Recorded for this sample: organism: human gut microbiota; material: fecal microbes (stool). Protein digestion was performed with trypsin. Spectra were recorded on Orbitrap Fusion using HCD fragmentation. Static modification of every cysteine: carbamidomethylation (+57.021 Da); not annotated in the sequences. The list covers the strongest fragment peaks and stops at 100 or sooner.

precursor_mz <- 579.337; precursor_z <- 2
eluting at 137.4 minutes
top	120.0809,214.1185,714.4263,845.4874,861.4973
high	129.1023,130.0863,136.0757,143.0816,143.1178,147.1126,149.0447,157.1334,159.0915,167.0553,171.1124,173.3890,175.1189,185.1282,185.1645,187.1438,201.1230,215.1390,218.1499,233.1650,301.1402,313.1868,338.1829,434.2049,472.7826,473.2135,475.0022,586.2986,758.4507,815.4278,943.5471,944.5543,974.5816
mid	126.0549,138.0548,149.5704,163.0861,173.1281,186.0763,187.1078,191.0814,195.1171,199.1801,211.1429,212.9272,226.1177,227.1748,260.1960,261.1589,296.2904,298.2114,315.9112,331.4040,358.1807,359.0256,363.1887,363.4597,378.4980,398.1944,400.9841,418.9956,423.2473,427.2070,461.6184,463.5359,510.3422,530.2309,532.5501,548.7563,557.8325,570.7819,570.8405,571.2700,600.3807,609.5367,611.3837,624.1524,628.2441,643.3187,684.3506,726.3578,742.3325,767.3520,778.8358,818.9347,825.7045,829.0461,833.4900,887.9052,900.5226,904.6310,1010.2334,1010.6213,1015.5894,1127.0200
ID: [Carbamyl]-VAVSFTHIIK
Conf.: 90%
Mods: carbamylation on the N-terminus
Elemental formula: C54H88N14O14
Share of listed intensity explained: 30%
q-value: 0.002
Precursor neutral mass: 1156.659 Da
Order not shown by the fragments: H7-I8
Interpreted peaks: 147.1126 y1, 260.1960 y2, 510.3422 y4, 611.3837 y5, 758.4507 y6, 845.4874 y7, 423.2473 y7 2+, 944.5543 y8, 472.7826 y8 2+, 1015.5894 y9, 143.0816 b1, 214.1185 b2, 313.1868 b3, 129.1023 y1-H2O, 130.0863 y1-NH3, 473.2135 internal-SFTH, 120.0809 Imm-F